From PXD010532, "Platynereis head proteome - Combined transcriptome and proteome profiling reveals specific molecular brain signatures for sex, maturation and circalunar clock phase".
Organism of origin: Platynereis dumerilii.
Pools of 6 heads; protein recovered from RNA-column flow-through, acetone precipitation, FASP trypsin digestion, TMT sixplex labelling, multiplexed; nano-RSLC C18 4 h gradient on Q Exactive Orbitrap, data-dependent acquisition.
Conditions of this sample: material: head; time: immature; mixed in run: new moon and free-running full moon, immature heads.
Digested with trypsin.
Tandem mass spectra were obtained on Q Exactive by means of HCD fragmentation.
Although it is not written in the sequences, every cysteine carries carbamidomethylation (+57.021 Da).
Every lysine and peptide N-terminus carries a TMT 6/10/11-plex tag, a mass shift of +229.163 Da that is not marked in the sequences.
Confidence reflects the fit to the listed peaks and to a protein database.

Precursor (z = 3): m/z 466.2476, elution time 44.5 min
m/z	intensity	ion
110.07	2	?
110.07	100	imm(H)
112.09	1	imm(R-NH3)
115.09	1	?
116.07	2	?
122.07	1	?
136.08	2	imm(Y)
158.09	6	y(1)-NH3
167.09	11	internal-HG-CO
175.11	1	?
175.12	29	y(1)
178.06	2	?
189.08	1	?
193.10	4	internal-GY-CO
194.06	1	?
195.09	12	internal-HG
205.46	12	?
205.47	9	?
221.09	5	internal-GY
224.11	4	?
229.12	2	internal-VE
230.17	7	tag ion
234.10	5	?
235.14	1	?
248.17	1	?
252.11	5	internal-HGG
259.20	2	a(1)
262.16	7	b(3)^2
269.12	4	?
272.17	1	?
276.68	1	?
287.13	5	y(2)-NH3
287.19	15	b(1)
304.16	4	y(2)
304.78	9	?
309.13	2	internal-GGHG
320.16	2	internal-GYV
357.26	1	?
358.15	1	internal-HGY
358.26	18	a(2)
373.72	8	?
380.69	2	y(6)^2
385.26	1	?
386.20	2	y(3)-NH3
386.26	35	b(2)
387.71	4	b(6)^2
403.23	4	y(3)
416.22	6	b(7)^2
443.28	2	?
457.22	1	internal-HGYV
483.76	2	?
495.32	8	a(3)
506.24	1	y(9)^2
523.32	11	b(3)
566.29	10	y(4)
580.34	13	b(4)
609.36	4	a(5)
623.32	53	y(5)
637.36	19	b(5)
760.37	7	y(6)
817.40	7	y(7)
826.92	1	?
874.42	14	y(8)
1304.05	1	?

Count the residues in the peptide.
11 residues long.

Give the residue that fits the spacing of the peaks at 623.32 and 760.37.
Gap: 137.05 | Match: histidine (H) | Residue mass: 137.06

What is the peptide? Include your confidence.
GVHGGHGYVER
Certainty: almost certain, 99%

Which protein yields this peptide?
Cora (A0A2H5BFD8), residues 472 to 482.

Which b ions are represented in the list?
b1, b2, b3, b4, b5, b6 and b7.

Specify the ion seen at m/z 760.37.
The annotation at m/z 760.37 is y(6), which stands for the last 6 residues (HGYVER), charge 1+.